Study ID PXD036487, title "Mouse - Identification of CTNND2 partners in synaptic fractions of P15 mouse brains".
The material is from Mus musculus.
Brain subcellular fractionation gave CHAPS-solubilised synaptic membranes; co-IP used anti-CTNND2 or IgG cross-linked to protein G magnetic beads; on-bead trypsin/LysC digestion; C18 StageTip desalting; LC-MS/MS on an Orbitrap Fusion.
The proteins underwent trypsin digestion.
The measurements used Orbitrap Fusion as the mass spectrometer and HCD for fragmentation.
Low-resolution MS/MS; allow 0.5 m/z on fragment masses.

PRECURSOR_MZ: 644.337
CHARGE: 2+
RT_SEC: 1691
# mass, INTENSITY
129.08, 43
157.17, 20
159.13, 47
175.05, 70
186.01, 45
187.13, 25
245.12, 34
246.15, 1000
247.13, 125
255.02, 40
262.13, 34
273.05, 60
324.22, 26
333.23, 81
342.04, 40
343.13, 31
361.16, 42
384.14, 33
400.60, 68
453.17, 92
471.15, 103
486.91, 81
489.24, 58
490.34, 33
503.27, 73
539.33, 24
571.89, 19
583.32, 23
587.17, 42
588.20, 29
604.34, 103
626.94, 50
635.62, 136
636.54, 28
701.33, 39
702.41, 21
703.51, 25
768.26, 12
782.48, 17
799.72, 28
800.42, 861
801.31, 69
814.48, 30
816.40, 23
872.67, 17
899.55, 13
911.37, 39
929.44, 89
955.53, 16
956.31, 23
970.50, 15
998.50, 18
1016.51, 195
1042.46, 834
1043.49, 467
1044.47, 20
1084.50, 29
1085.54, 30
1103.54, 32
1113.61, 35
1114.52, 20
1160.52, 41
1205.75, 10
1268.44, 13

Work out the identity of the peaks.
175.05: y1; 246.15: y2; 361.16: y3; 701.33: y6; 816.40: y7; 486.91: y8++; 587.17: b5; 814.48: b7; 1042.46: b9; 1113.61: b10; 1084.50: y9-NH3; 159.13: a2; 1085.54: a10; 635.62: parent-H2O++; 702.41: y6 iso1; 1043.49: b9 iso1; 1114.52: b10 iso1

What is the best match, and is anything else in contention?
SVERDLNIDAR
Confidence: 99%

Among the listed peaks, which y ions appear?
y1, y2, y3, y6, y7 and y8.